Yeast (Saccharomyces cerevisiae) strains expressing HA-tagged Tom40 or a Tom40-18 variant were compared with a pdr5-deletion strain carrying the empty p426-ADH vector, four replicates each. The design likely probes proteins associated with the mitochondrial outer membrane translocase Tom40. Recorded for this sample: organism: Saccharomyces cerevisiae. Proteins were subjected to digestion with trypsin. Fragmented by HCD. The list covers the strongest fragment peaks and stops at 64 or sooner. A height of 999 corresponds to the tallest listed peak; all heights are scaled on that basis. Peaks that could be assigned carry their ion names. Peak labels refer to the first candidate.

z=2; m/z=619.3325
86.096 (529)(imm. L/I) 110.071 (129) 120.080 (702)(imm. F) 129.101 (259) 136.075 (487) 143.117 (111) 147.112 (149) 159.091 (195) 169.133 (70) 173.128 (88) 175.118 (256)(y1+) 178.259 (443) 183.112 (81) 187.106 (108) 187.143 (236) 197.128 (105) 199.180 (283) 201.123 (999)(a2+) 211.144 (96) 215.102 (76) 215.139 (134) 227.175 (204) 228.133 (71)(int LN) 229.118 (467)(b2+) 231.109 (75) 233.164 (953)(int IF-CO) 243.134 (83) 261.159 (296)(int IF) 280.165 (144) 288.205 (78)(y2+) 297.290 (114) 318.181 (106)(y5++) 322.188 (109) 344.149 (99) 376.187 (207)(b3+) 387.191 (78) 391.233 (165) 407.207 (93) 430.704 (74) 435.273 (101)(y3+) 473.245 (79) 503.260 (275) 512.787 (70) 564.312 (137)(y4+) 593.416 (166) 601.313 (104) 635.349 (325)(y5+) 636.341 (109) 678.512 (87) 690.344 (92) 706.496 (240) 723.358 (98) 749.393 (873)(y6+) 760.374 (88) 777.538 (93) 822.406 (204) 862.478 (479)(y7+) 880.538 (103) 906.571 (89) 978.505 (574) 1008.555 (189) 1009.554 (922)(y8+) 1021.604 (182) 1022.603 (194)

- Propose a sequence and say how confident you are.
  DIFLNAEFIR
Estimated confidence: confident, 99%
Other candidates: nothing close

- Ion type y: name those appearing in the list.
  y1, y2, y3, y4, y5, y6, y7 and y8.

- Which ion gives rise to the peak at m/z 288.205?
  The signal at m/z 288.205 corresponds to y2+, namely the last 2 residues (IR), charge 1+.

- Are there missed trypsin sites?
  Missed sites: 0.

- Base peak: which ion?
  m/z 201.123 = a2+; the first 2 residues (DI), charge 1+, minus CO.